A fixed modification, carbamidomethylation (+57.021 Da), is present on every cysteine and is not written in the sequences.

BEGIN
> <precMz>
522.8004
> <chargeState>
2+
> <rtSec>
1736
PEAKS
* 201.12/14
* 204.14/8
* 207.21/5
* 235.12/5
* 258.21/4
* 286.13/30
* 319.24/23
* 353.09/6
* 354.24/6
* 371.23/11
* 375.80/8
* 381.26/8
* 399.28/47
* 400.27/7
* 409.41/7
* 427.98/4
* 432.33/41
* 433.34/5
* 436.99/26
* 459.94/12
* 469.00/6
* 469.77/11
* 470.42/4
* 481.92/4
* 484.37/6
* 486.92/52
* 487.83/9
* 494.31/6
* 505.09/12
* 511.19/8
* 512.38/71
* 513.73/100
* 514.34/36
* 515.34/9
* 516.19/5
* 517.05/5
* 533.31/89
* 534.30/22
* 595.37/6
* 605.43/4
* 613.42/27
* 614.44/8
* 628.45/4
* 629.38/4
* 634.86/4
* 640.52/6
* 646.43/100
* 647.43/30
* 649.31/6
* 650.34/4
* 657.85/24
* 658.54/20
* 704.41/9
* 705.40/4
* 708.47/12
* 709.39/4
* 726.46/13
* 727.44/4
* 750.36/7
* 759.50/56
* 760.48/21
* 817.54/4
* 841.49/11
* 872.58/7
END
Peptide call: GDILLTIDGK (confidence 99%)
Formula: C46H81N11O16 | Theoretical neutral mass: 1043.5863 Da | Precursor mass error: -0.0 ppm | Share of listed intensity explained: 71% | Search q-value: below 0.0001 | Residues the ladder does not order: G1-D2, G9-K10
What each peak is: 204.14 [y2] | 258.21 [a3] | 286.13 [b3] | 319.24 [y3] | 371.23 [a4] | 381.26 [b4-H2O] | 399.28 [b4] | 400.27 [b4 M+1] | 432.33 [y4] | 433.34 [y4 M+1] | 436.99 [y8++] | 484.37 [a5] | 512.38 [b5] | 513.73 [p-H2O++] | 533.31 [y5] | 534.30 [y5 M+1] | 595.37 [b6-H2O] | 613.42 [b6] | 614.44 [b6 M+1] | 628.45 [y6-H2O] | 646.43 [y6] | 647.43 [y6 M+1] | 708.47 [b7-H2O] | 709.39 [b7-H2O M+1] | 726.46 [b7] | 727.44 [b7 M+1] | 759.50 [y7] | 760.48 [y7 M+1] | 841.49 [b8] | 872.58 [y8]

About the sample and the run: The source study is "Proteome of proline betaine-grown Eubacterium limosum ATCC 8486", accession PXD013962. In terms of species, the sample is from Eubacterium limosum. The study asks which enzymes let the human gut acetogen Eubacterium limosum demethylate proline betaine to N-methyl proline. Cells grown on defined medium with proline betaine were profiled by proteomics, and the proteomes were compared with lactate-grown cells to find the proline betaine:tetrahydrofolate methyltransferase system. Experimental condition: strain: ATCC 8486; material: cells; medium: defined medium with 50 mM proline betaine; treatment: growth substrate proline betaine. Peptides were produced with trypsin as the protease. Recorded on Orbitrap Fusion. Low-resolution MS/MS; allow 0.5 m/z on fragment masses.